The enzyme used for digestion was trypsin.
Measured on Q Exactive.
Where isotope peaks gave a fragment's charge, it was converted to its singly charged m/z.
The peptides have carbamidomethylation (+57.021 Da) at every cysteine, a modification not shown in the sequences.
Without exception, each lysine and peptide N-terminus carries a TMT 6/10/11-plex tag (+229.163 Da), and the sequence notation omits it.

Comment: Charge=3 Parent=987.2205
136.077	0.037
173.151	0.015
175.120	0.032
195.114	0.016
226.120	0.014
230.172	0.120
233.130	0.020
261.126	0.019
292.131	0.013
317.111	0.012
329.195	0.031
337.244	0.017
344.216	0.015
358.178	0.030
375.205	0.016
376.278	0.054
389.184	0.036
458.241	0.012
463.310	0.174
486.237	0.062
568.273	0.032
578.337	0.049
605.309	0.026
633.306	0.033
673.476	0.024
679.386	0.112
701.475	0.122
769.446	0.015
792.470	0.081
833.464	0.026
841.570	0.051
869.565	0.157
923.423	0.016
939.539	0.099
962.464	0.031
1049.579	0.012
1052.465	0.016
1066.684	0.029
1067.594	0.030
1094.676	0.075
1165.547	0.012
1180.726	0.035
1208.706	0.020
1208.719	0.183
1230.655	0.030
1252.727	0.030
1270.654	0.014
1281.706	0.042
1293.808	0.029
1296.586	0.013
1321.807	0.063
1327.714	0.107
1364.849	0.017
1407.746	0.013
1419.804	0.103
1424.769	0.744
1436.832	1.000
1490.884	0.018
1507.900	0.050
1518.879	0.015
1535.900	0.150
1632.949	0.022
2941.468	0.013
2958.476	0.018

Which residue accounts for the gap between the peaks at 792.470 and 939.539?
The spacing comes out at 147.069. That corresponds to phenylalanine (F), residue mass 147.068.

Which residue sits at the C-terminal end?
K, that is, lysine.

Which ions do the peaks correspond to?
376.278	y1
463.310	y2
578.337	y3
679.386	y4
792.470	y5
939.539	y6
1067.594	y7
1230.655	y8
1327.714	y9
1424.769	y10
344.216	b1
701.475	b2
869.565	b4
1094.676	b6
1208.719	b7
1321.807	b8
1436.832	b9
1535.900	b10
1632.949	b11
1049.579	y7-18
1407.746	y10-17
1419.804	b9-17
1518.879	b10-17
673.476	a2
841.570	a4
1066.684	a6
1180.726	a7
1293.808	a8
1507.900	a10
195.114	internal PP
226.120	internal PQ
233.130	internal PY-28
261.126	internal PY
292.131	internal YQ
358.178	internal PPY
389.184	internal PYQ
486.237	internal PPYQ
568.273	internal PQNLD
633.306	internal PPYQF
136.077	imm. Y
230.172	whole tag

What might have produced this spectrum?
NKPAPQNLDVPPYQFLTDSK, very high